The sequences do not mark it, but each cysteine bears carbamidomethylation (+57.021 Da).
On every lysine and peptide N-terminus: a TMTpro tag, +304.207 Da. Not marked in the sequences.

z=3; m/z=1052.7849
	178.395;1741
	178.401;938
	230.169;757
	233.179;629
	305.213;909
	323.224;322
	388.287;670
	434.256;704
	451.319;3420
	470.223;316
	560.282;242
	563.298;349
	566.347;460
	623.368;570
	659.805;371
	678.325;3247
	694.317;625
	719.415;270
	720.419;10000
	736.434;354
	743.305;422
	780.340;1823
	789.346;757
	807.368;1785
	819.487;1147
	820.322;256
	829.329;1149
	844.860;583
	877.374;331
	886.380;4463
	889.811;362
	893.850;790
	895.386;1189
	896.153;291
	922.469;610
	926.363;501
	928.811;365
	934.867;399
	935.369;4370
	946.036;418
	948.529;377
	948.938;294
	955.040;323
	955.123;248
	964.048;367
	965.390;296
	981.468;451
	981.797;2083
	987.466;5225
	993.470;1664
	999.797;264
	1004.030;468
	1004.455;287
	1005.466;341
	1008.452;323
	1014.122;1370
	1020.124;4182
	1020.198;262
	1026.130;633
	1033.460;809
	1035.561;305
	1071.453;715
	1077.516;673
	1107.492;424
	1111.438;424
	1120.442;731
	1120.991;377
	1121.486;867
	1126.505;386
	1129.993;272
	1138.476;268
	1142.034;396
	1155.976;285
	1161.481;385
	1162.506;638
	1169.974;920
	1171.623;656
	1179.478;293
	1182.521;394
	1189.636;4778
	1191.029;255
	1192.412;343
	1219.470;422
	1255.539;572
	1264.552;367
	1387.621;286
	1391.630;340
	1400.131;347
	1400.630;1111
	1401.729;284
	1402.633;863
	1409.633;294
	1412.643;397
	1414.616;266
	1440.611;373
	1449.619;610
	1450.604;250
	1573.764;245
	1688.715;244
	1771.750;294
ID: EEDEPEERS[Phospho]GDET[Phospho]PGSEVPGDK
Confidence in the match: 0.99
Other candidates: none
Modifications: phosphorylation on S9 and phosphorylation on T13
Mass error: -0.8 ppm
Matched intensity: 53%
Bond coverage: 18 of 21
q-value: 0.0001
Source protein: Heterogeneous nuclear ribonucleoprotein U-like protein 2 (HNRNPUL2, Q1KMD3)
Location: 153-174
Observed mass: 3155.333 Da
Order not fixed by the main ion series: P5-E6, G10-D11, P14-G15
Annotation: 451.32 [y1], 566.35 [y2], 623.37 [y3], 720.42 [y4], 819.49 [y5], 948.53 [y6], 1035.56 [y7], 1189.64 [y9], 434.26 [b1], 563.30 [b2], 678.33 [b3], 807.37 [b4], 1033.46 [b6], 1162.51 [b7], 659.81 [b8^2], 743.31 [b9^2], 829.33 [b11^2], 893.85 [b12^2], 1171.62 [y9-H2O], 1573.76 [y13-H3PO4], 948.94 [y15-H3PO4^2], 1126.51 [y18-H3PO4^2], 1191.03 [y19-H3PO4^2], 1387.62 [b9-H3PO4], 694.32 [b9-H3PO4^2], 780.34 [b11-H3PO4^2], 820.32 [b11-H2O^2], 1688.72 [b12-H3PO4], 844.86 [b12-H3PO4^2], 935.37 [b13-H3PO4^2], 1120.44 [b17-H3PO4^2], 1169.97 [b18-H3PO4^2], 1005.47 [a6], 1020.12 [prec-H3PO4^3], 470.22 [internal PGSEV], 305.21 [cleaved tag]

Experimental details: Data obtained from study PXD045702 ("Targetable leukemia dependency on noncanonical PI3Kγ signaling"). Species sampled: Homo sapiens. Enzyme: trypsin. For these measurements the instrument was Orbitrap Fusion Lumos and fragmentation was done by HCD.